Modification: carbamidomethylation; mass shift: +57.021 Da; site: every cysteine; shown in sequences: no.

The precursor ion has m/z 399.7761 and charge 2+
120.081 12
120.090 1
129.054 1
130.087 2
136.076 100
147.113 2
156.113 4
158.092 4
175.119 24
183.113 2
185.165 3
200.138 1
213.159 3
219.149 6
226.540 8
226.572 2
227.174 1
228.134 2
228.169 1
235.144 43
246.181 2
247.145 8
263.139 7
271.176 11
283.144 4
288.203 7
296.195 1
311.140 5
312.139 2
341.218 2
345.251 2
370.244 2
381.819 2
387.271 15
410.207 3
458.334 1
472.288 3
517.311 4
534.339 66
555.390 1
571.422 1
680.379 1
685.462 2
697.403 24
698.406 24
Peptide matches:
1) LNILVVK (90%)
Molecular formula: C38H71N9O9 | Calculated monoisotopic mass: 797.5375 Da | Precursor mass error: +0.2 ppm | Intensity explained: 4% | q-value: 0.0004 | Precursor neutral mass: 797.538 Da | Order not fixed by the main ion series: none
Peak labels:
120.081 12 unassigned
120.090 1 unassigned
129.054 1 unassigned
130.087 2 y1-17
136.076 100 unassigned
147.113 2 y1
156.113 4 unassigned
158.092 4 unassigned
175.119 24 unassigned
183.113 2 unassigned
185.165 3 unassigned
200.138 1 a2
213.159 3 unassigned
219.149 6 unassigned
226.540 8 unassigned
226.572 2 unassigned
227.174 1 unassigned
228.134 2 b2
228.169 1 y2-18
235.144 43 unassigned
246.181 2 y2
247.145 8 unassigned
263.139 7 unassigned
271.176 11 unassigned
283.144 4 unassigned
288.203 7 unassigned
296.195 1 unassigned
311.140 5 unassigned
312.139 2 unassigned
341.218 2 b3
345.251 2 y3
370.244 2 unassigned
381.819 2 unassigned
387.271 15 unassigned
410.207 3 unassigned
458.334 1 y4
472.288 3 unassigned
517.311 4 unassigned
534.339 66 unassigned
555.390 1 unassigned
571.422 1 y5
680.379 1 unassigned
685.462 2 y6
697.403 24 unassigned
698.406 24 unassigned

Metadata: Biological source: Fomitopsis pinicola. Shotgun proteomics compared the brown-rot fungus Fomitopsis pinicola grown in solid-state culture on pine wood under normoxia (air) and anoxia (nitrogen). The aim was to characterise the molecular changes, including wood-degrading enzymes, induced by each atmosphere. The proteins had been digested by trypsin. Instrument of acquisition: Orbitrap Exploris 480.